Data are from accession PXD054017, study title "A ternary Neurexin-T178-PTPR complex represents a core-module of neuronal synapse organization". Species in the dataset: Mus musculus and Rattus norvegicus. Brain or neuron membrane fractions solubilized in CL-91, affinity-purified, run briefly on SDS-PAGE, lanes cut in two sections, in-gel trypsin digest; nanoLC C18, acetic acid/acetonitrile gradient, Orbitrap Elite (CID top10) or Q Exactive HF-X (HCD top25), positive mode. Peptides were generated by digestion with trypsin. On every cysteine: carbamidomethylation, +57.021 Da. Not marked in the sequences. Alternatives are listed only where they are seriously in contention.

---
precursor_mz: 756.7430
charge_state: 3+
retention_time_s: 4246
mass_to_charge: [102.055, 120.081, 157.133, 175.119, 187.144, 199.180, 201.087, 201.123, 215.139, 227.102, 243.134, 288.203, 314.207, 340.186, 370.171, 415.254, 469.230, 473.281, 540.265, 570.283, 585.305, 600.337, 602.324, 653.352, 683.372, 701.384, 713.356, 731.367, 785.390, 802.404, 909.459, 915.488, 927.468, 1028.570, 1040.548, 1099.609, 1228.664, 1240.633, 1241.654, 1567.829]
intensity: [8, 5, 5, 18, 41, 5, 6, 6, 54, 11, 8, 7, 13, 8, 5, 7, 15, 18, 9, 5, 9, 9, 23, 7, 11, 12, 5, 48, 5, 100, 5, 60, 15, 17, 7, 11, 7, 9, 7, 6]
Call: TLVTGGATPELEALIAEENALR (confidence 0.99)
Calculated monoisotopic mass: 2267.2009 Da
Mass error: +2.8 ppm
Bond coverage: 16 of 21
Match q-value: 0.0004
Precursor neutral mass: 2267.207 Da
Order taken from the database: T1-L2, G5-A7, P9-E10, N19-A20
Ions assigned: 175.119: y1; 288.203: y2; 473.281: y4; 602.324: y5; 731.367: y6; 802.404: y7; 915.488: y8; 1028.570: y9; 1099.609: y10; 1228.664: y11; 1567.829: y14; 215.139: b2; 314.207: b3; 415.254: b4; 600.337: b7; 701.384: b8; 927.468: b10; 1040.548: b11; 1240.633: b13; 585.305: y5-17; 713.356: y6-18; 683.372: b8-18; 909.459: b10-18; 187.144: a2; 201.087: internal EA; 201.123: internal VT; 227.102: internal PE; 243.134: internal EL; 340.186: internal PEL; 469.230: internal PELE; 540.265: internal PELEA; 653.352: internal PELEAL; 102.055: imm(E)